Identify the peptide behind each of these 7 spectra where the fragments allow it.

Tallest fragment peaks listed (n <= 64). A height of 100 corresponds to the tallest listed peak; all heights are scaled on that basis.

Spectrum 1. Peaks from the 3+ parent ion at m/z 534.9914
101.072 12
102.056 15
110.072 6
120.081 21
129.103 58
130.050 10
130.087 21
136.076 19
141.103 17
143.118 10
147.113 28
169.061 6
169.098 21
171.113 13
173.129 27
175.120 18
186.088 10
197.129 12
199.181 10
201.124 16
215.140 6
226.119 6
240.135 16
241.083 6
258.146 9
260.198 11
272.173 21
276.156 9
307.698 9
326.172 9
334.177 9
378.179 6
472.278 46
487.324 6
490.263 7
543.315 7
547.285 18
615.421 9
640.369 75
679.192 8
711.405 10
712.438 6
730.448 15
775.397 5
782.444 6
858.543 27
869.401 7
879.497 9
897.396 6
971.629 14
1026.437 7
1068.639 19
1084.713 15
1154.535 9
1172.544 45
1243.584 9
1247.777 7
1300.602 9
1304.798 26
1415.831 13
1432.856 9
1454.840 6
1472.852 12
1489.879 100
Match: IGQGYLIKDGK[Carbamidomethyl]LIK
Match confidence: likely, 70%
Precursor neutral mass: 1601.952 Da
Fragment ions: 101.072 (immonium Q); 129.103 (y1-H2O); 130.087 (y1-NH3); 136.076 (immonium Y); 143.118 (a2); 147.113 (y1); 171.113 (b2); 260.198 (y2); 334.177 (internal GYL); 615.421 (y5); 712.438 (y6-H2O); 730.448 (y6); 858.543 (y7); 971.629 (y8); 1084.713 (y9); 1247.777 (y10); 1304.798 (y11); 1415.831 (y12-NH3); 1432.856 (y12); 1472.852 (y13-NH3); 1489.879 (y13)

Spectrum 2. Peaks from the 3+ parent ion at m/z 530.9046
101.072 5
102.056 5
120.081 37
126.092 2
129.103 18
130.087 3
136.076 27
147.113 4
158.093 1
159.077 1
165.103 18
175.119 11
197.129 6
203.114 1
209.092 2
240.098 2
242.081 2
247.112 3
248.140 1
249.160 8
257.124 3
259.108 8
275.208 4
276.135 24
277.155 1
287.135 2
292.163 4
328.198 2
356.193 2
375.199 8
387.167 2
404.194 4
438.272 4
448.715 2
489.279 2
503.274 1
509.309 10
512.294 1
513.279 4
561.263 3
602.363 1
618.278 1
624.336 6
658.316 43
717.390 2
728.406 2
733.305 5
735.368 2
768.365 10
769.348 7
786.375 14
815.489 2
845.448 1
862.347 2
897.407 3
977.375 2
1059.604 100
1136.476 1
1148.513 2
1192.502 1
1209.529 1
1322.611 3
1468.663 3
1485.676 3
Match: no reliable match
Precursor neutral mass: 1589.692 Da

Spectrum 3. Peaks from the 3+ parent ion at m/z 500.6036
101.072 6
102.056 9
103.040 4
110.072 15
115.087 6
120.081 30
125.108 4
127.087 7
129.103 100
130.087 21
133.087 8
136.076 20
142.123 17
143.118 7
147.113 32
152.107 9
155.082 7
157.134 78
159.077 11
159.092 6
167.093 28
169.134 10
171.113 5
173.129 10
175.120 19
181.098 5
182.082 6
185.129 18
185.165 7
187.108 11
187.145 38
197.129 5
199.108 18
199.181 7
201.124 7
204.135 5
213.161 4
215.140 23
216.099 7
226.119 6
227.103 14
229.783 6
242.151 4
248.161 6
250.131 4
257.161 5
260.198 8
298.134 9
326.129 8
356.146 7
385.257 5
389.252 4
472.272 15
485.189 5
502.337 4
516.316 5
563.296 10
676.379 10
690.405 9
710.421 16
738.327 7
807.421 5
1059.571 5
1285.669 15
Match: LTPEEE[Carbamidomethyl]EILNKK
Match confidence: unlikely, 15%
Other contenders: LTPEEEE[Carbamidomethyl]ILNKK (unlikely, 15%); LTPEE[Carbamidomethyl]EEILNKK (unlikely, 10%)
Precursor neutral mass: 1498.789 Da
Fragment ions (best match): 102.056 (immonium E); 129.103 (y1-H2O); 130.087 (y1-NH3); 147.113 (y1); 187.145 (a2); 197.129 (b2-H2O); 215.140 (b2); 389.252 (y3); 502.337 (y4); 738.327 (b6-H2O); 1059.571 (y8); 1285.669 (y10)

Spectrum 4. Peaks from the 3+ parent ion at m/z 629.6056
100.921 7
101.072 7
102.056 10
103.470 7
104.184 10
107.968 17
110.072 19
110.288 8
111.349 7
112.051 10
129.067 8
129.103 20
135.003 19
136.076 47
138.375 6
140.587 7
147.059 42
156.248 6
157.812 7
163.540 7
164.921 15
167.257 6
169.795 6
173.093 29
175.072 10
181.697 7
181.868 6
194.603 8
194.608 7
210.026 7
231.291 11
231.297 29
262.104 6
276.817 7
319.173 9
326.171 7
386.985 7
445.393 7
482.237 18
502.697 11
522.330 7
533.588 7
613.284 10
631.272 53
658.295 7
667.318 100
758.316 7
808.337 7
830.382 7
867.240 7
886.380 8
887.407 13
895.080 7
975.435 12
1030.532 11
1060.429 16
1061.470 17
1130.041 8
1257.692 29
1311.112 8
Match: GQHGSGSSQSSGYGQYGSR
Match confidence: probable, 90%
Calculated monoisotopic mass: 1885.7939 Da; Protein match: Filaggrin-2 (FLG2, Q5D862); Precursor neutral mass: 1885.795 Da
Fragment ions: 101.072 (immonium Q); 110.072 (immonium H); 136.076 (immonium Y); 319.173 (y3); 482.237 (y4); 667.318 (y6); 808.337 (b9-H2O); 830.382 (y7); 887.407 (y8); 1061.470 (y10)

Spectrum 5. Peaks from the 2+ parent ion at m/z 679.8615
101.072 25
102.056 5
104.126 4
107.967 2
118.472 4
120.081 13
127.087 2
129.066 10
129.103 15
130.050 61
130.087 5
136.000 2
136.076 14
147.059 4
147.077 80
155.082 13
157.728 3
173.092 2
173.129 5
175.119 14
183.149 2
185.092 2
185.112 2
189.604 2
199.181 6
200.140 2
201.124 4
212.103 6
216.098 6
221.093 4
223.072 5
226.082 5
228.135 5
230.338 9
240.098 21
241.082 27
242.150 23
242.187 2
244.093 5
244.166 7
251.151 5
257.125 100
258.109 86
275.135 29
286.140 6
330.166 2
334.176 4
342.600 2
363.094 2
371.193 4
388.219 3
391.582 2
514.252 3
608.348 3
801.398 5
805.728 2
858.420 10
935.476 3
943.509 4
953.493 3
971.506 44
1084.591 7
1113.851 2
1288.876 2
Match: KTVEDLDGLIQQ
Match confidence: probable, 90%
Calculated monoisotopic mass: 1357.7089 Da; Protein match: A-kinase anchor protein 8-like (Akap8l, Q9R0L7); Precursor neutral mass: 1357.708 Da
Fragment ions: 101.072 (immonium Q); 102.056 (immonium E); 129.066 (y1-H2O); 130.050 (y1-NH3); 147.077 (y1); 173.129 (internal TV-CO); 201.124 (internal TV); 242.150 (internal IQ); 257.125 (y2-H2O); 258.109 (y2-NH3); 275.135 (y2); 286.140 (internal LDG); 330.166 (internal TVE); 371.193 (y3-NH3); 388.219 (y3); 801.398 (b7); 858.420 (b8); 943.509 (a9); 953.493 (b9-H2O); 971.506 (b9); 1084.591 (b10)

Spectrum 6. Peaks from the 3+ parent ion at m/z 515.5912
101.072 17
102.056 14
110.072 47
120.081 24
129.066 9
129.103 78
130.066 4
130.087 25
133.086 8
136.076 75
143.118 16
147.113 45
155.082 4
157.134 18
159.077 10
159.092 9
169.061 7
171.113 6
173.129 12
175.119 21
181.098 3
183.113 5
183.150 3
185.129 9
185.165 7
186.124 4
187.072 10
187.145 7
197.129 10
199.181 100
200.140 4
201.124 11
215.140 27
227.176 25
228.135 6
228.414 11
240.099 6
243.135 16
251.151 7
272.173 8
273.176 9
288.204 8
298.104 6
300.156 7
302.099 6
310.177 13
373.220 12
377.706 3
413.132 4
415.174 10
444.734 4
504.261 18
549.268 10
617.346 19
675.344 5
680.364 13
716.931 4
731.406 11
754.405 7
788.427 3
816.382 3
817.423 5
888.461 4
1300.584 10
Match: LLEGEDAHLT[Formyl]QYK
Match confidence: probable, 85%
Calculated monoisotopic mass: 1543.7518 Da; Precursor neutral mass: 1543.752 Da
Fragment ions: 101.072 (immonium Q); 102.056 (immonium E); 110.072 (immonium H); 129.103 (y1-H2O); 130.087 (y1-NH3); 136.076 (immonium Y); 147.113 (y1); 159.077 (internal EG-CO); 169.061 (internal EG-H2O); 187.072 (internal EG); 199.181 (a2); 215.140 (internal LE-CO); 227.176 (b2); 243.135 (internal LE); 251.151 (internal HL); 300.156 (internal LEG); 302.099 (internal GED); 310.177 (y2); 444.734 (y7(2+)); 549.268 (y4-H2O); 680.364 (y5); 817.423 (y6); 888.461 (y7); 1300.584 (y11-H2O)

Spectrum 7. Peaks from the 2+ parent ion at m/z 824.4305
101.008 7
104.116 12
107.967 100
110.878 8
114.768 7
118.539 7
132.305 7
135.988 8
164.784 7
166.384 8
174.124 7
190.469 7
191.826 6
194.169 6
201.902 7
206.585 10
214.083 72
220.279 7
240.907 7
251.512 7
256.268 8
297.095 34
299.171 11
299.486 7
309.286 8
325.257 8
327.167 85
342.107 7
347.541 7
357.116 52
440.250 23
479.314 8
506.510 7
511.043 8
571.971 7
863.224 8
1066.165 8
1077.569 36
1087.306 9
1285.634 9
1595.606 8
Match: [Formyl]-GQILMPNIGYGSNKK
Match confidence: unlikely, 35%
Precursor neutral mass: 1646.846 Da
Fragment ions: 214.083 (b2); 299.171 (a3); 327.167 (b3); 440.250 (b4); 1077.569 (y10)

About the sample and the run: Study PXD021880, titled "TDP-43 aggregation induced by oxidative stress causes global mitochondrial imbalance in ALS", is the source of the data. The sample under study is from Mus musculus. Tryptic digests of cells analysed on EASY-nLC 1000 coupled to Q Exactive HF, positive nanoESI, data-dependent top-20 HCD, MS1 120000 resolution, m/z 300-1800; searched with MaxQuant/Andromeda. Protein cleavage by trypsin. The spectra were recorded on Q Exactive HF. Processing: isotope clusters collapsed and converted to charge 1; other peaks left as measured.